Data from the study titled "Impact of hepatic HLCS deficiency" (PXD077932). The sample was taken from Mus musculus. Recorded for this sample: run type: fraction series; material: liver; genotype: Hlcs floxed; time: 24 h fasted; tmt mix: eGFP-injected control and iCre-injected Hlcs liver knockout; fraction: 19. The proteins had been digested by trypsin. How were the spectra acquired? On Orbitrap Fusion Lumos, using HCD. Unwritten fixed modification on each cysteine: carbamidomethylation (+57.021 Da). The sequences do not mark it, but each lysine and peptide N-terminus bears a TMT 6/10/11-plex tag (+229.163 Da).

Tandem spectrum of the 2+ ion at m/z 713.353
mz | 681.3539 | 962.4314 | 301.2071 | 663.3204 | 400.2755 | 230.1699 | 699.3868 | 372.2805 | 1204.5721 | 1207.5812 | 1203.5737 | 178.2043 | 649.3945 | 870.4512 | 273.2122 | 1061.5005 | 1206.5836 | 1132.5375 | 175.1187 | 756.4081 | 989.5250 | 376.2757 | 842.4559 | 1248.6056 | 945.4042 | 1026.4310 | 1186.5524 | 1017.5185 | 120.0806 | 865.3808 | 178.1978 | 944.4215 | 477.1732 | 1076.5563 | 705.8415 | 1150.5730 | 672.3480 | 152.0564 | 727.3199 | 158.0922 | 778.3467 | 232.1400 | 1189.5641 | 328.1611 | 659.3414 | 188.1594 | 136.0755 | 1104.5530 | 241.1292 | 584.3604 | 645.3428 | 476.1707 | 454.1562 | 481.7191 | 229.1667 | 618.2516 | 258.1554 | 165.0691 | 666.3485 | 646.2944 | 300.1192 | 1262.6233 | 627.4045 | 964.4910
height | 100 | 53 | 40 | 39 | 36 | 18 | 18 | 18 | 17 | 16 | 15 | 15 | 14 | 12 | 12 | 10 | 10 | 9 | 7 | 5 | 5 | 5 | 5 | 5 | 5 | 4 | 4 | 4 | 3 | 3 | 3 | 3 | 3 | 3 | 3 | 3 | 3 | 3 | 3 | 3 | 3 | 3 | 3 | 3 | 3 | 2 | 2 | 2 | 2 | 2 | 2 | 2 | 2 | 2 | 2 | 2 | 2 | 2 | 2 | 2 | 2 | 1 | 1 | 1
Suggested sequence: AVPSDGNFSM[Oxidation]R
How sure: 0.99
Modified residues: oxidation on M10 | Calculated mass: 1424.6921 Da | Share of listed intensity explained: 71% | Bond coverage: 9 of 10 | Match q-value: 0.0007 | Protein's organism: Mus musculus
Fragment matches:
mz,ion
120.0806,imm. F
158.0922,y1-NH3
175.1187,y1
230.1699,intact tag
258.1554,y2-CH4SO
273.2122,a1
300.1192,PSD internal
301.2071,b1
372.2805,a2
400.2755,b2
584.3604,b4
618.2516,PSDGNF internal
663.3204,y6-CH4SO
681.3539,precursor-CH4SO++
699.3868,b5
727.3199,y6
756.4081,b6
778.3467,y7-CH4SO
842.4559,a7
865.3808,y8-CH4SO
870.4512,b7
962.4314,y9-CH4SO
989.5250,a8
1017.5185,b8
1026.4310,y9
1061.5005,y10-CH4SO
1076.5563,a9
1104.5530,b9